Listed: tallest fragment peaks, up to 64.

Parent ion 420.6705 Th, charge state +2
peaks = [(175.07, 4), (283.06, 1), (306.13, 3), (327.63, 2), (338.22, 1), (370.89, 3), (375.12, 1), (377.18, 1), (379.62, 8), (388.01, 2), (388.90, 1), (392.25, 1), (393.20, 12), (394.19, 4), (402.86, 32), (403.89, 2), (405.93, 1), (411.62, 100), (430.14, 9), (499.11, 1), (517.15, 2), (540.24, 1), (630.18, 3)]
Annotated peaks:
175.07 → y1+ +R
306.13 → y2+ +M
393.20 → y3+ +S
430.14 → b4-H2O+
411.62 → precursor-H2O++
394.19 → y3+ iso1
Best candidate: EGNM[+15.9949]SMR 0.99
Precursor error: -0.1 ppm | Source protein: Pyruvate, phosphate dikinase (SAMN02745229_00955, A0A1M5W8Z3) | Position in protein: 11-17 | Protein's organism: Butyrivibrio fibrisolvens | Neutral mass: 839.326 Da | Residues whose order the peaks leave open: E1-M4

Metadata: Conditions of this sample: medium: YCFA medium. Digest: trypsin. Note that fragmentation was by CID. Fragment tolerance: 0.5 m/z.